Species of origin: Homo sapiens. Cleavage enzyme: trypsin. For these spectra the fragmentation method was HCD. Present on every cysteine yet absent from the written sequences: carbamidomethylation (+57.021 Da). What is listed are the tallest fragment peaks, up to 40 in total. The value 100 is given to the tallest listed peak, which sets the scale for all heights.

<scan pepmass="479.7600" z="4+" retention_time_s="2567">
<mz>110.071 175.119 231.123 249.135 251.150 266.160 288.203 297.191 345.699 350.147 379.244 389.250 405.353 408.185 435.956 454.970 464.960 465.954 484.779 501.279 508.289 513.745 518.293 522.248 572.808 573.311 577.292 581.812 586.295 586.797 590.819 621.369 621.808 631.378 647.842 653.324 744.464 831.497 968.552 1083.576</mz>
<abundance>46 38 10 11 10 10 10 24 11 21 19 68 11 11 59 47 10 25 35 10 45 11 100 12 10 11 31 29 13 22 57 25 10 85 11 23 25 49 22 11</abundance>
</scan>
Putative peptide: KHLEIN[Deamidated]PDHSIIETLR, moderate or KHLEINPDHSIIETLR isolated at M+1, very weak
The 1 Da shift has two readings: isotope or deamidation.
Source protein: Heat shock protein HSP 90-alpha (HSP90AA1, P07900) | Residues: 632-647 | Neutral mass: 1915.011 Da
Peak identities, assuming the first:
m/z 110.071: imm(H)
m/z 175.119: y(1)
m/z 249.135: b(2)-NH3
m/z 251.150: HL internal
m/z 266.160: b(2)
m/z 288.203: y(2)
m/z 350.147: PDH internal
m/z 379.244: b(3)
m/z 389.250: y(3)
m/z 484.779: y(8)²⁺
m/z 508.289: b(4)
m/z 518.293: y(4)
m/z 581.812: y(10)-H2O²⁺
m/z 586.797: b(10)²⁺
m/z 590.819: y(10)²⁺
m/z 621.369: b(5)
m/z 631.378: y(5)
m/z 744.464: y(6)
m/z 831.497: y(7)
m/z 968.552: y(8)
m/z 1083.576: y(9)